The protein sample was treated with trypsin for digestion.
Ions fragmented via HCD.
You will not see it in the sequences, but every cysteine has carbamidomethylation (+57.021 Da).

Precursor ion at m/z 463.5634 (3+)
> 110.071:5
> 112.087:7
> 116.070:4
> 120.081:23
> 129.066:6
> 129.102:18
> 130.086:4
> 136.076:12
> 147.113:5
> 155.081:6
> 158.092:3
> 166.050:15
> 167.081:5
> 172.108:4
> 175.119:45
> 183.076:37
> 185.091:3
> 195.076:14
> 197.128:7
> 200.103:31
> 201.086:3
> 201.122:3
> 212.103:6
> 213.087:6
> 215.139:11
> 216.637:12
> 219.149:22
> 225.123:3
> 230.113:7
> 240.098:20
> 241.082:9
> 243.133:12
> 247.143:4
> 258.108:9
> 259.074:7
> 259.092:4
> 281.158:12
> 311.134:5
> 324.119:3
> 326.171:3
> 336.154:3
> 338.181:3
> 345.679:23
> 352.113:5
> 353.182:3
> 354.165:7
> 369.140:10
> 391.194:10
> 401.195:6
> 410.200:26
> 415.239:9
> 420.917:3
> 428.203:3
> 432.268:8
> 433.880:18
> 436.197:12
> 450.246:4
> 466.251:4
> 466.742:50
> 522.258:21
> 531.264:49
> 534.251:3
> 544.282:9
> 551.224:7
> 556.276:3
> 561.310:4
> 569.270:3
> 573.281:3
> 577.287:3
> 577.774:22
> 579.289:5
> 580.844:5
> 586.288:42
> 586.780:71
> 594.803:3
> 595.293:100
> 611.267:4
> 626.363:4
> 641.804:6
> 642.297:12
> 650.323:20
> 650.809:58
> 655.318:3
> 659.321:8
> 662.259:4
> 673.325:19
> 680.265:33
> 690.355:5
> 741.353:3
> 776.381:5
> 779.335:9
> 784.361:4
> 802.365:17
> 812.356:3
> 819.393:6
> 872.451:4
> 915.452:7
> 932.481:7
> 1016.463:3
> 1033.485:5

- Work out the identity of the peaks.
  112.087 [Imm-R-NH3], 158.092 [y1-NH3], 172.108 [a2], 175.119 [y1], 183.076 [b2-NH3], 200.103 [b2], 215.139 [int EL-CO], 216.637 [y3++], 225.123 [int EL-H2O], 230.113 [int QE-CO], 240.098 [int QE-H2O], 241.082 [int EE-H2O], 243.133 [int EL], 258.108 [int QE], 259.092 [int EE], 281.158 [y4++], 311.134 [b3-NH3], 345.679 [y5++], 401.195 [y6-H2O++], 410.200 [y6++], 415.239 [y3-NH3], 432.268 [y3], 466.742 [y7++], 522.258 [y8-H2O++], 531.264 [y8++], 544.282 [y4-NH3], 561.310 [y4], 586.288 [y9-H2O++], 586.780 [y9-NH3++], 595.293 [y9++], 650.323 [y10-H2O++], 650.809 [y10-NH3++], 659.321 [y10++], 673.325 [y5-NH3], 690.355 [y5], 802.365 [y6-NH3], 819.393 [y6], 915.452 [y7-NH3], 932.481 [y7]

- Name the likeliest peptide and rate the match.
  AQQELEEQ[+0.9840]TRR [confident]

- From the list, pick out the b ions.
  b2.

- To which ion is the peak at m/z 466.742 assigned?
  The peak at m/z 466.742 belongs to y7++, i.e. the last 7 residues (LEEQTRR), charge 2+.